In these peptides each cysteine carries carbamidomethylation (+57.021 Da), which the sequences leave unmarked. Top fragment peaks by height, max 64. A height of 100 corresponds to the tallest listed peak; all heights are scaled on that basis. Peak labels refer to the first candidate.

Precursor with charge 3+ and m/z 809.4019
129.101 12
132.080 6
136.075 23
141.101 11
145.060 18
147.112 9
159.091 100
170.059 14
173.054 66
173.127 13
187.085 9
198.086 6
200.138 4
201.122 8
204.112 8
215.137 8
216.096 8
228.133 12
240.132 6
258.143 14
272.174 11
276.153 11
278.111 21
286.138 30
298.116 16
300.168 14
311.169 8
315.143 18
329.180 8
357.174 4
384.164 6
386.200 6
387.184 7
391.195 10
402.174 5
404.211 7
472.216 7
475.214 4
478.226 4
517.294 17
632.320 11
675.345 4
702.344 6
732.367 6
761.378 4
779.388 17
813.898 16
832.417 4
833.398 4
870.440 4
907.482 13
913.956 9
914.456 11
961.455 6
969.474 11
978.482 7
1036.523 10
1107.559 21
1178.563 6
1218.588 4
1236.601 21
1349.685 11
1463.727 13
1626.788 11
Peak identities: 159.091: imm. W, 173.054: b1+, 286.138: b2+, 136.075: imm. Y, 1236.601: y10+, 1107.559: y9+, 278.111: int. YN, 145.060: a1+, 315.143: int. WQ, 779.388: y6+, 517.294: y4+, 813.898: y13++, 258.143: a2+, 300.168: int. LW, 907.482: y7+, 1463.727: y12+, 173.127: int. SI-CO, 129.101: y1-H2O+, 228.133: int. NL, 276.153: y2+, 914.456: y15++ isotope, 1349.685: y11+, 632.320: y5+, 272.174: int. LW-CO, 969.474: y16-NH3++, 1626.788: y13+, 391.195: int. IYN, 1036.523: y8+, 913.956: y15++, 147.112: y1+, 216.096: int. QS, 311.169: int. QSI-H2O, 201.122: int. SI, 329.180: int. QSI, 387.184: y3-NH3+, 404.211: y3+, 472.216: b3+, 384.164: int. WQS-H2O, 732.367: y12++, 386.200: y3-H2O+, 198.086: int. QS-H2O, 402.174: int. WQS, 761.378: y6-H2O+, 870.440: y14++, 357.174: int. NLE, 675.345: y11++, 1218.588: y10-H2O+, 478.226: int. SIYN, 200.138: int. NL-CO
First choice: [+43.0058]-ELWQSIYNLEAEKFDLQEK
Assignment confidence: very high
Formula: C110H164N26O36
Monoisotopic mass: 2425.1802 Da
Matched intensity: 86%
Bonds covered: 18 of 18
Measured neutral mass: 2425.184 Da
Residues whose order the peaks leave open: none

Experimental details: The biological source of the sample is Homo sapiens. Sample details: clinical group: histologically normal; time: fetal; material: heart; extract: basic reversed-phase peptide fractionation; method: basic reversed-phase fractionation, LTQ Orbitrap Elite; fraction: 12. Digest: trypsin. The experiment used HCD for fragmentation.